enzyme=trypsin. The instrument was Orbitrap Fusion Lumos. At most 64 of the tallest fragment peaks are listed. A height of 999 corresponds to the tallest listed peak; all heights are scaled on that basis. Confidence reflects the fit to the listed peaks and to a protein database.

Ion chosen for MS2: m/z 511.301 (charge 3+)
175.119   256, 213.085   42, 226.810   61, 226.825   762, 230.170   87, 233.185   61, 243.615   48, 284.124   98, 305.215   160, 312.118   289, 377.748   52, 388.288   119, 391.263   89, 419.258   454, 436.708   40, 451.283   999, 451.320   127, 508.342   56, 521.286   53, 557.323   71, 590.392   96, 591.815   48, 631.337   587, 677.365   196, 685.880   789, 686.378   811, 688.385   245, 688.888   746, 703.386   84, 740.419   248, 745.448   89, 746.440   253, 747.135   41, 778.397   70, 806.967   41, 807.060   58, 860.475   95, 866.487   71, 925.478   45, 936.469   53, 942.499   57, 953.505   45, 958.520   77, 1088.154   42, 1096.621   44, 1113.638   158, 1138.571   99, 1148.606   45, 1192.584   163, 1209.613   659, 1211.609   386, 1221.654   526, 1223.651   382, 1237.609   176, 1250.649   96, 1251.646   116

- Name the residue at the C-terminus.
  Arginine, i.e. R.

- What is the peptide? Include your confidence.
  [+304.2071]-NPDFFK[+304.2071]R 95%

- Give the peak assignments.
  175.119 -> y1, 305.215 -> whole tag, 377.748 -> y3++, 391.263 -> a1, 419.258 -> b1, 451.283 -> y4++, 557.323 -> y6++, 590.392 -> y2-NH3, 631.337 -> b3, 925.478 -> b5, 1096.621 -> y6-NH3, 1113.638 -> y6